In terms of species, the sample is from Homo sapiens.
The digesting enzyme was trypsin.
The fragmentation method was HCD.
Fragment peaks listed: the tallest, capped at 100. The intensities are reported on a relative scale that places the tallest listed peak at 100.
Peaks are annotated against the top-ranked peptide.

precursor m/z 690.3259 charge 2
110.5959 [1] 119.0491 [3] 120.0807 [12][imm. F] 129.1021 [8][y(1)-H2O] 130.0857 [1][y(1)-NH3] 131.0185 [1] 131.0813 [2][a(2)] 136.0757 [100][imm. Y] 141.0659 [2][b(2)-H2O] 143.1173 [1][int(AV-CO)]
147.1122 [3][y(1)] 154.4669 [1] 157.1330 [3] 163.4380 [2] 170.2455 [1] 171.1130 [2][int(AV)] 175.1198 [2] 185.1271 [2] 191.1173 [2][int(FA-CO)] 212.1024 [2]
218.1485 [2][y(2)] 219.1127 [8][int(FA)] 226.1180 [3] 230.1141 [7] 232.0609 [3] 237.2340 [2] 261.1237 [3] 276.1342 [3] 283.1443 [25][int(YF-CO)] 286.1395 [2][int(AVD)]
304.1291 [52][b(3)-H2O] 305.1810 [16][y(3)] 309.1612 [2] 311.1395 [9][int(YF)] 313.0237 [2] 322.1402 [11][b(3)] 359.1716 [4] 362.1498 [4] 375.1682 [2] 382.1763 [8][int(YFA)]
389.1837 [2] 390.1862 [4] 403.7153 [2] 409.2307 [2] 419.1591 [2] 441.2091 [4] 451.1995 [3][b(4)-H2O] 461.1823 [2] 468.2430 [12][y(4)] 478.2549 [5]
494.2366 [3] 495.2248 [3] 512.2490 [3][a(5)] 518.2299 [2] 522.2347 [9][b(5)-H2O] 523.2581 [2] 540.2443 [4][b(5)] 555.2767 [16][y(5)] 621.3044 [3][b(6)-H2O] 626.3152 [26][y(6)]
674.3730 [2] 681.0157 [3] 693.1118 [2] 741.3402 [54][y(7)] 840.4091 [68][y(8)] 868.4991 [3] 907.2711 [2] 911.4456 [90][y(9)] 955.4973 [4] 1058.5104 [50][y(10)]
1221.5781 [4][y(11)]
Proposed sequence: GTYFAVDASYSAK (prob. 99%)
Formula: C63H90N14O21; Monoisotopic mass: 1378.6405 Da; Mass error: -2.4 ppm; Backbone bonds with an ion: 11 of 12; Protein match: Protein mono-ADP-ribosyltransferase PARP15 (PARP15, Q460N3); Location: 589-601; Organism: Homo sapiens; Measured neutral mass: 1378.637 Da